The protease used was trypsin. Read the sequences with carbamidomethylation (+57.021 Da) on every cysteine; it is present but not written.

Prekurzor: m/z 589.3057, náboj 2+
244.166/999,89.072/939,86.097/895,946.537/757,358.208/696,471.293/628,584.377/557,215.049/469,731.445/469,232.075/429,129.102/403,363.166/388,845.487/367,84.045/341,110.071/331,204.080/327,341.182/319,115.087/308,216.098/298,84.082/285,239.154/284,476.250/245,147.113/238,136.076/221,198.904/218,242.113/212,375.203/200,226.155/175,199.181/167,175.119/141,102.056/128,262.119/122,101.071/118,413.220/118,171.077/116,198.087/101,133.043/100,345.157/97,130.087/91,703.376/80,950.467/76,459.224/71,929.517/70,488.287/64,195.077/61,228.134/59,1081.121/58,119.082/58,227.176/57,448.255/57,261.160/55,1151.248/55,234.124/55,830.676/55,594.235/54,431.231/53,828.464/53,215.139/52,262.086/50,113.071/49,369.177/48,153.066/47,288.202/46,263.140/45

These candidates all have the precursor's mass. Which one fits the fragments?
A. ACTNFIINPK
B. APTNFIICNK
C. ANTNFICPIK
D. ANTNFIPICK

(A)
Matched b and y ions: 10 for A, 2 for B, 1 for C and 1 for D.

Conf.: confident
Marked peaks: 147.11 = y1 | 244.17 = y2 | 358.21 = y3 | 471.29 = y4 | 584.38 = y5 | 731.45 = y6 | 845.49 = y7 | 946.54 = y8 | 232.08 = b2 | 594.24 = b5 | 129.10 = y1-H2O | 130.09 = y1-NH3 | 226.16 = y2-H2O | 341.18 = y3-NH3 | 828.46 = y7-NH3 | 929.52 = y8-NH3 | 204.08 = a2 | 198.09 = internal TN-H2O | 199.18 = internal II-CO | 216.10 = internal TN | 227.18 = internal II | 228.13 = internal IN | 234.12 = internal NF-CO | 261.16 = internal FI | 262.09 = internal CT | 262.12 = internal NF | 345.16 = internal TNF-H2O | 363.17 = internal TNF | 375.20 = internal NFI | 476.25 = internal TNFI | 488.29 = internal NFII | 84.08 = Imm-K-NH3 | 86.10 = Imm-L/I | 133.04 = Imm-C(cam)